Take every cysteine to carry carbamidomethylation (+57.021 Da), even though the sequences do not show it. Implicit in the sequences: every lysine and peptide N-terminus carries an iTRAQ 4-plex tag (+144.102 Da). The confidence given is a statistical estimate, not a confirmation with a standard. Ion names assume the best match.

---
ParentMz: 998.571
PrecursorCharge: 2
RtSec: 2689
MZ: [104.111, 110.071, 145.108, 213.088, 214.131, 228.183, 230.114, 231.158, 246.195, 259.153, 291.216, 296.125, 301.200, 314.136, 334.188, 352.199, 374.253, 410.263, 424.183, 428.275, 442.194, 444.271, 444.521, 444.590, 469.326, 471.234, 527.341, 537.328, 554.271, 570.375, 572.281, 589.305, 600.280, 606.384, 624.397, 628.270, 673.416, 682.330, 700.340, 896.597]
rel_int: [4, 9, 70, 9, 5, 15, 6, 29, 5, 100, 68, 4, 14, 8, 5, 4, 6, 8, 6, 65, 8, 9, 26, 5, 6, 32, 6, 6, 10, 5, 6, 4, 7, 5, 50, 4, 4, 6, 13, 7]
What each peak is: 291.216 (y1) | 428.275 (y2) | 527.341 (y3) | 624.397 (y4) | 896.597 (y5) | 259.153 (b1) | 471.234 (b3) | 572.281 (b4) | 700.340 (b5) | 410.263 (y2-H2O) | 606.384 (y4-H2O) | 554.271 (b4-H2O) | 682.330 (b5-H2O) | 231.158 (a1) | 213.088 (int PD) | 230.114 (int TQ) | 296.125 (int PDT-H2O) | 314.136 (int PDT) | 334.188 (int PVH) | 374.253 (int TK) | 442.194 (int PDTQ) | 469.326 (int KPV) | 570.375 (int TKPV) | 628.270 (int PDTQW) | 673.416 (int WITK) | 110.071 (immonium H) | 145.108 (intact tag)
Suggested sequence: NPDTQWITKPVHK
Estimated confidence: almost certain
Close rivals: n/a
Mods: only the fixed ones | Theoretical neutral mass: 1995.1267 Da | Share of listed intensity explained: 83% | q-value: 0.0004 | Residues whose order the peaks leave open: P2-D3, W6-T8

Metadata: The sample originates from Homo sapiens. Sample details: strain: HCT116; material: cells; health: colorectal cancer; itraq mix: metastatic clone (116, 117) vs non-metastatic parent clone (114, 115). Proteins were cut into peptides with trypsin. Data were collected on LTQ Orbitrap Velos.